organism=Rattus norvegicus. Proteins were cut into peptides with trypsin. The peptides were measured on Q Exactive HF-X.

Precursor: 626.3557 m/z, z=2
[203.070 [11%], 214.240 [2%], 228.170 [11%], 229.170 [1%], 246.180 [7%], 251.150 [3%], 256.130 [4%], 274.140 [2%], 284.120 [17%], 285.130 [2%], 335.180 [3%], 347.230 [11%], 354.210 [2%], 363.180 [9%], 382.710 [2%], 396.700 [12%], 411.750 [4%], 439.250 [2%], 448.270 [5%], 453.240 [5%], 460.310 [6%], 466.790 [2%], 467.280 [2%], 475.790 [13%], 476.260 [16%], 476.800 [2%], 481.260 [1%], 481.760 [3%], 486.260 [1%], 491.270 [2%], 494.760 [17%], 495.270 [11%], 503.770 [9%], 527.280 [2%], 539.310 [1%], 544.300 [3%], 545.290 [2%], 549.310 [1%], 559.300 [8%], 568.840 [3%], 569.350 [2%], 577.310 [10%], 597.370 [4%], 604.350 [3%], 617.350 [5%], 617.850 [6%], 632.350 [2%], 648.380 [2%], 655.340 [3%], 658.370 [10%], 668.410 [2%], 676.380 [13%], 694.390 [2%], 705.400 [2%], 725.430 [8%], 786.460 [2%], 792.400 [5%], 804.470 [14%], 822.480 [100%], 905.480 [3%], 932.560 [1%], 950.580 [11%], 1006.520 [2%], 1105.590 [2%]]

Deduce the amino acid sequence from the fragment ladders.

The precursor's neutral mass is 1250.697 Da, given m/z 626.3557 and charge 2+.

y ladder, read from the C-terminal end, beginning with water plus a proton (19.018):
y2 246.180: +227.162 = tentatively K + V, order unknown
y3 347.230: +101.050 = T
y4 460.310: +113.080 = L/I
y5 597.370: +137.060 = H
y6 668.410: +71.040 = A
y7 725.430: +57.020 = G
y8 822.480: +97.050 = P
y9 950.580: +128.100 = K
From: last y ion; to: whole peptide (MH+); difference: 301.12 = tentatively D + W, order unknown

Starting from a proton (1.007), the b series reads from the N-terminus:
b2 203.070: +202.063 = tentatively A + M, or C + V, or D + S, order unknown
b 527.280: +324.210 = a stretch of undetermined residues
b 655.340: +128.060 = tentatively Q, or A + G, order unknown
b 792.400: +137.060 = H
b 905.480: +113.080 = L/I
b 1006.520: +101.040 = T
b 1105.590: +99.070 = V
What remains between the final b ion and the whole peptide (MH+, less water)? 128.10 = K

From b 203.070, y 950.580 and the neutral mass: 99.06 = V

The steps fix <gap 202.063>VKPGAHLTVK, where a mass stands for residues that they leave open. L is written for L/I.

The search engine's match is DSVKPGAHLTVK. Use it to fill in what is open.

Gap 202.063 -> DS (202.059)
Calculated mass 1250.698 Da; observed 1250.697 Da.

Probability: 0.99
Assignments: b2 at 203.070 | y2-H2O at 228.170 | y2 at 246.180 | int(HL) at 251.150 | a3 at 274.140 | b3-H2O at 284.120 | y3 at 347.230 | y7-H2O++ at 354.210 | b8++ at 396.700 | y8++ at 411.750 | b9++ at 453.240 | y4 at 460.310 | y9-H2O++ at 466.790 | y9-NH3++ at 467.280 | y9++ at 475.790 | int(PGAHL) at 476.260 | b10-H2O++ at 494.760 | b10++ at 503.770 | b5 at 527.280 | b11-H2O++ at 544.300 | y11++ at 568.840 | int(PGAHLT) at 577.310 | y5 at 597.370 | precursor-H2O++ at 617.350 | precursor-NH3++ at 617.850 | b7 at 655.340 | y6 at 668.410 | y7 at 725.430 | b8 at 792.400 | y8-H2O at 804.470 | y8 at 822.480 | b9 at 905.480 | y9-H2O at 932.560 | y9 at 950.580 | b10 at 1006.520 | b11 at 1105.590